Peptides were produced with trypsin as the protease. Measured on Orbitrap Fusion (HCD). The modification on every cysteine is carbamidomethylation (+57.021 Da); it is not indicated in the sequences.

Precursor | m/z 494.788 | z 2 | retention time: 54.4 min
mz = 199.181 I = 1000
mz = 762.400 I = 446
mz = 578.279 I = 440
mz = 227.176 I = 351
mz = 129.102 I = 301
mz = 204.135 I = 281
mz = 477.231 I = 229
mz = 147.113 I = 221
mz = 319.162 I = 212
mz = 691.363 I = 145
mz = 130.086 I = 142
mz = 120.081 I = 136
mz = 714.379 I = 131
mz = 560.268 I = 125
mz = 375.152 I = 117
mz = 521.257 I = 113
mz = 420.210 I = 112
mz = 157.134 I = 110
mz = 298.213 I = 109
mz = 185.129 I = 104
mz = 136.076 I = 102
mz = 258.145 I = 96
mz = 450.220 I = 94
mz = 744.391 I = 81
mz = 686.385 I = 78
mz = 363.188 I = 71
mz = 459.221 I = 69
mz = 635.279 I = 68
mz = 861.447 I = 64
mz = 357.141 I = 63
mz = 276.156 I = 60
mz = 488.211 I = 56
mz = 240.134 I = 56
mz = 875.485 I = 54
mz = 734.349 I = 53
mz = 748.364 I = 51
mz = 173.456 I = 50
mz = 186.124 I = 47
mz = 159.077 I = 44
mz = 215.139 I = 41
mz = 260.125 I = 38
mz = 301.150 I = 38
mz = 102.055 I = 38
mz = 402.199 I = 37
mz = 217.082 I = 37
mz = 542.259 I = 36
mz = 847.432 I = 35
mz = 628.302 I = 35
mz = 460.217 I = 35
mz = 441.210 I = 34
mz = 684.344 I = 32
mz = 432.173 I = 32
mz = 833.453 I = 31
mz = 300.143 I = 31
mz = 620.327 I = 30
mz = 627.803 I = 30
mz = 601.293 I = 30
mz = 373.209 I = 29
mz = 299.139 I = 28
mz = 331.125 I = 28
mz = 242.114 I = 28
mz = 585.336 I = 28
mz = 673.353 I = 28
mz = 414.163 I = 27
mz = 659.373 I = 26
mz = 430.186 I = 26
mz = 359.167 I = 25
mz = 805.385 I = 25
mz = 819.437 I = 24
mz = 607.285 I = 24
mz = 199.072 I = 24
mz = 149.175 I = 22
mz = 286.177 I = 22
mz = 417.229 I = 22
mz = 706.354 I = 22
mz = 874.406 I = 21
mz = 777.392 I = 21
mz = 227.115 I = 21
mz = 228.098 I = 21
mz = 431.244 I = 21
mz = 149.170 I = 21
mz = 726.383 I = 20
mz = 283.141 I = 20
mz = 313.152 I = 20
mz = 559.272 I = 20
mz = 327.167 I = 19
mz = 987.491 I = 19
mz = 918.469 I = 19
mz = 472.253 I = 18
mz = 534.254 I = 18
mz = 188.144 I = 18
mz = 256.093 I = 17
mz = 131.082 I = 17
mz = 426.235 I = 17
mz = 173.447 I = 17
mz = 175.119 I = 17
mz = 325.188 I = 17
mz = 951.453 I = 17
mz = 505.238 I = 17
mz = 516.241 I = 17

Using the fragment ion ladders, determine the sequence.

The precursor, m/z 494.788 with charge state 2+, has neutral mass 987.561 Da.

y ladder, starting at 19.018 for water plus a proton, read from the C-terminus:
y1 147.113: +128.095 = K
y2 204.135: +57.022 = G
y3 319.162: +115.027 = possibly D
y4 420.210: +101.048 = T
y5 477.231: +57.021 = G
y6 578.279: +101.048 = T
y7 691.363: +113.084 = L/I
y8 762.400: +71.037 = A
y9 875.485: +113.085 = L/I
Spacing between the final y ion and MH+: 113.08 = L/I

b series, read from the N-terminus, beginning at a proton (1.007):
b2 227.176: +226.169 = possibly L/I + L/I
b3 298.213: +71.037 = A

Partial sequence: LLALTGT(115.027 Da)GK. L is written for L/I.

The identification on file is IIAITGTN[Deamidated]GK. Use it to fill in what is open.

115.027 = N[Deamidated] (calculated 115.027)
The whole peptide comes to 987.560 Da, against 987.561 measured.

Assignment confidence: 99%
Assignments:
ion	m/z
y1	147.11
y2	204.14
y3	319.16
y4	420.21
y5	477.23
y6	578.28
y7	691.36
y8	762.40
y9	875.49
b2	227.18
b3	298.21
y1-H2O	129.10
y1-NH3	130.09
y2-H2O	186.12
y3-H2O	301.15
y4-H2O	402.20
y5-H2O	459.22
y6-H2O	560.27
y7-H2O	673.35
y8-H2O	744.39
a2	199.18
TG-CO internal	131.08
IA-CO internal	157.13
TG internal	159.08
IA internal	185.13
TN[Deamidated]-H2O internal	199.07
IT internal	215.14
TN[Deamidated] internal	217.08
TGT-H2O internal	242.11
TGT internal	260.13
AIT internal	286.18
GTN[Deamidated]G internal	331.13
ITGT internal	373.21
TGTN[Deamidated] internal	375.15